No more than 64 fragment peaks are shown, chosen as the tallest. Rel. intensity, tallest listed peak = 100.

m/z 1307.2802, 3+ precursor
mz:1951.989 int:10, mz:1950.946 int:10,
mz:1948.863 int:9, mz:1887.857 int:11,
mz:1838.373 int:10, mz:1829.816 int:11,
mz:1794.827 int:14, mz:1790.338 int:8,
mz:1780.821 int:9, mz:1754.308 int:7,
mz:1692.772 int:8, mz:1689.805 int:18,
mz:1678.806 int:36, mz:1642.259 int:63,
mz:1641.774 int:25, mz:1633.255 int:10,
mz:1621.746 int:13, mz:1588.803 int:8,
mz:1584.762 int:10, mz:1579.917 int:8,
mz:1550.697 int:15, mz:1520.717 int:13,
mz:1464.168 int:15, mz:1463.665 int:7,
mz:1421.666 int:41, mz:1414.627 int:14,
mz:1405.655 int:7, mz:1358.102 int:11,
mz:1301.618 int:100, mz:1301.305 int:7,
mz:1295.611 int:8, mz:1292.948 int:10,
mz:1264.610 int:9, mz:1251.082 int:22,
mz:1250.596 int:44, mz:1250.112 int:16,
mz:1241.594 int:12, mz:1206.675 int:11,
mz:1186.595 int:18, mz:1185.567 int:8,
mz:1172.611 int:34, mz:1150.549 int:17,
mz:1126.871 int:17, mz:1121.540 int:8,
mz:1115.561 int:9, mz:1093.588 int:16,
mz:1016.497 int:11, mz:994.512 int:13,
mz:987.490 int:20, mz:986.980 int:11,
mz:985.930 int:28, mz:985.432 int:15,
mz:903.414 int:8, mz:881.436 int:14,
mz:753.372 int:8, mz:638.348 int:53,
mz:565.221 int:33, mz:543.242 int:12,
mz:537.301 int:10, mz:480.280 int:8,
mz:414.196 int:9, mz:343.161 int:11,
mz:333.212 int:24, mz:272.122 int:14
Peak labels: 333.212 y3+, 480.280 y4+, 537.301 y5+, 638.348 y6+, 753.372 y7+, 881.436 y8+, 994.512 y9+, 1093.588 y10+, 1206.675 y11+, 986.980 y18++, 1121.540 y21++, 1185.567 y23++, 1250.112 y24++, 272.122 b3+, 343.161 b4+, 414.196 b5+, 543.242 b6+, 1421.666 b14+, 1550.697 b15+, 1621.746 b16+, 1463.665 b29++, 1641.774 b32++, 1241.594 y24-NH3++, 1780.821 y34-NH3++, 1633.255 b32-NH3++, 1301.305 p-H2O+++, 1301.618 p-NH3+++, 1464.168 b29++ M+1
Hits:
  EAAAAEPPRENGLDEAGPGDETTGQEVIVIQDTGFSVK and a sodium ion in place of a proton (+21.982 Da), position not fixed by the fragments (low)
Measured neutral mass: 3918.819 Da

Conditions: Species in the dataset: Homo sapiens and Mus musculus. Cleavage enzyme: trypsin. Instrument: Q Exactive.